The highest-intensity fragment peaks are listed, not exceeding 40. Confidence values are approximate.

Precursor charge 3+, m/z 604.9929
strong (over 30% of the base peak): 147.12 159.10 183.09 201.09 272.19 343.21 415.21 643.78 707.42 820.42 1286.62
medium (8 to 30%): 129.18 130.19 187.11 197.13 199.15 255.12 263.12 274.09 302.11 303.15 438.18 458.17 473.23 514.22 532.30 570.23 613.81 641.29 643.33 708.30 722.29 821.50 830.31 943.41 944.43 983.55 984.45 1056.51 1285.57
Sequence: LDWISSQYLHNLPVK, probability 99%
PTMs: none; From protein: Glutamate--tRNA ligase (gltX, Q119Z5); Location: 316-330; Observed mass: 1811.957 Da; Order taken from the database: L1-W3, S5-Q7, N11-L12, P13-V14
Labelled peaks: [(129.18, "y1-H2O"), (147.12, "y1"), (159.10, "imm. W"), (201.09, "a2"), (343.21, "y3"), (415.21, "b3"), (570.23, "y5"), (643.78, "y11++"), (707.42, "y6"), (820.42, "y7"), (821.50, "y7 isotope"), (830.31, "b7"), (983.55, "y8"), (1285.57, "y11")]

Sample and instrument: Taxonomy: Trichodesmium erythraeum IMS101. Experimental condition: strain: IMS101. The sample was digested using trypsin. The spectra were recorded on Orbitrap Fusion. Expect fragment mass errors of up to 0.5 m/z.